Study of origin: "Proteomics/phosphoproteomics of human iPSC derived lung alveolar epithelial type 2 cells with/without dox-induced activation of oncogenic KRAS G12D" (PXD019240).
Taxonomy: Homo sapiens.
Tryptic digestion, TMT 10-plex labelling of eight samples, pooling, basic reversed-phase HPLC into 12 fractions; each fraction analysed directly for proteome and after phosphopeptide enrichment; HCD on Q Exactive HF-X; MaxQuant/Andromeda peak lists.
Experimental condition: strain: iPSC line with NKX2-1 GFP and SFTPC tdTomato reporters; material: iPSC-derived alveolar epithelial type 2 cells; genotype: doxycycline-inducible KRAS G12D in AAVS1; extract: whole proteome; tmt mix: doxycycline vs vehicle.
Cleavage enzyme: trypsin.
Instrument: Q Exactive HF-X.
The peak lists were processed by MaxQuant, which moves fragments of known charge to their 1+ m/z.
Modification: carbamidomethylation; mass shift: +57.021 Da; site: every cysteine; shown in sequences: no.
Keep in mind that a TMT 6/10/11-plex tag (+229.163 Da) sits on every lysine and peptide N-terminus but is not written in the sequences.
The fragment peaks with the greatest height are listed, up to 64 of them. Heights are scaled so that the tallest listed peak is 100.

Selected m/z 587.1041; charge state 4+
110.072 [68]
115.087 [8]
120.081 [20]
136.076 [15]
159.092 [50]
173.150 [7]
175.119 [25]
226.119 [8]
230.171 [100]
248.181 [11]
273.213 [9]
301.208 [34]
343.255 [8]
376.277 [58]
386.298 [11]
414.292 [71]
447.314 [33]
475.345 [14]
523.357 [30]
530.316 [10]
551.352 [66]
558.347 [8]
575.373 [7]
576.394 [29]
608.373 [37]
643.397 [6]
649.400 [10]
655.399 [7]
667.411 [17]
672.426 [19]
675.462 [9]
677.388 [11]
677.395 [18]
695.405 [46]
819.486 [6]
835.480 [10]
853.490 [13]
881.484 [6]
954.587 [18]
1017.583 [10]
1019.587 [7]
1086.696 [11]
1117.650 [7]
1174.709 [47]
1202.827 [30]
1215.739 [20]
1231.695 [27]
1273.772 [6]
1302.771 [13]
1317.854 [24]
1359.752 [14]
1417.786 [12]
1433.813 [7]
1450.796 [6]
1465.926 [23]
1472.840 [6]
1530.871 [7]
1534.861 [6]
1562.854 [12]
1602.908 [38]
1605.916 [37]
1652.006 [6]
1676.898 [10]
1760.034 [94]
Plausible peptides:
1. ALHGSWFDGKLVTVK	near certain
Chemical formula: C102[13C]12H180N23[15N]3O26
Calculated monoisotopic mass: 2344.3876 Da
Matched intensity: 56%
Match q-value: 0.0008
Source protein: Inner nuclear membrane protein Man1 (LEMD3, Q9Y2U8)
Location: 850-864
Precursor neutral mass: 2344.387 Da
Annotation: 376.28 y(1); 475.35 y(2); 576.39 y(3); 675.46 y(4); 1202.83 y(7); 1317.85 y(8); 301.21 b(1); 414.29 b(2); 551.35 b(3); 608.37 b(4); 695.41 b(5); 881.48 b(6); 677.40 b(5)-H2O; 273.21 a(1); 386.30 a(2); 523.36 a(3); 667.41 a(5); 853.49 a(6); 530.32 int DGK; 643.40 int DGKL; 677.39 int FDGK; 110.07 immonium H; 120.08 immonium F; 159.09 immonium W; 230.17 cleaved tag